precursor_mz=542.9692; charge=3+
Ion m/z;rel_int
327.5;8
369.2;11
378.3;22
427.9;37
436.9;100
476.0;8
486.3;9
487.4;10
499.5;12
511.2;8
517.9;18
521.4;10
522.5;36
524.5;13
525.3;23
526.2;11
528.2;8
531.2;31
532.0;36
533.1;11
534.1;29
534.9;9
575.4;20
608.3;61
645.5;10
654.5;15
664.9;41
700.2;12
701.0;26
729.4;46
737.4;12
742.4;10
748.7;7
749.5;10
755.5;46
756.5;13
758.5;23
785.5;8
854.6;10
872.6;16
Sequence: IPSNEITPSIVELSK
Estimated confidence: 0.90
Calculated mass: 1625.8876 Da | Mass error: -1.1 ppm | Bonds covered: 4 of 14 | Organism: Butyrivibrio fibrisolvens | Precursor neutral mass: 1625.886 Da
Explained peaks:
b7-H2O²⁺	369.2
b7²⁺	378.3
y8²⁺	436.9
y9²⁺	487.4
b10-H2O²⁺	517.9
y5	575.4
y11²⁺	608.3
b6	654.5
b7-H2O	737.4
y14-H2O²⁺	748.7
b7	755.5
b7 isotope	756.5
y8	872.6

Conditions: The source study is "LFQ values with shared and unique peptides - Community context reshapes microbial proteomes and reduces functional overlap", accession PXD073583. The sample: medium: YCFA medium. Peptides were generated by digestion with trypsin. Fragmentation used: CID. Low-resolution MS/MS; allow 0.5 m/z on fragment masses.